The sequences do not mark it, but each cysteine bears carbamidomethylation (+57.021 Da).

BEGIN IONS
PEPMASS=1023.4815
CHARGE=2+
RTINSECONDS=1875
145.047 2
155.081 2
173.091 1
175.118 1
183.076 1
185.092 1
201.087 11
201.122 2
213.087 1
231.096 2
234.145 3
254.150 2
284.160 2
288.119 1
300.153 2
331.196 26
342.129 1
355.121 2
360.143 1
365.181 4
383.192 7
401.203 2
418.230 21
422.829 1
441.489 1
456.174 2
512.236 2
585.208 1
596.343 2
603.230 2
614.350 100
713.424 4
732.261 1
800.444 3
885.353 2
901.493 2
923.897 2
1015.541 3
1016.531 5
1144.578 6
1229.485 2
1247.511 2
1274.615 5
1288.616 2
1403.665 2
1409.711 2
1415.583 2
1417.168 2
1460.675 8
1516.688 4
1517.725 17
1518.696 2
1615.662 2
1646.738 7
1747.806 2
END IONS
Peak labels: 173.09 = a(2); 183.08 = b(2)-18; 185.09 = internal SP; 201.09 = b(2); 201.12 = internal VT; 213.09 = internal TE-18; 231.10 = internal TE; 234.15 = y(2); 284.16 = internal SVP; 288.12 = internal TEG; 300.15 = b(3); 331.20 = y(3); 383.19 = b(4)-18; 401.20 = b(4); 418.23 = y(4); 512.24 = b(5)-18; 596.34 = y(6)-18; 614.35 = y(6); 713.42 = y(7); 800.44 = y(8); 901.49 = y(9); 1015.54 = y(10); 1144.58 = y(11); 1229.49 = b(12)-17; 1415.58 = b(14)-17; 1516.69 = y(15)
Putative peptide: EAVTEGGEEENTSVPVSPSK
Conf.: high, 99%
Elemental formula: C84H136N22O37
Backbone bonds with an ion: 13 of 19
Species: Sordaria macrospora
Measured neutral mass: 2044.948 Da

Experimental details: Species of origin: Sordaria macrospora. Peptides were generated by digestion with trypsin.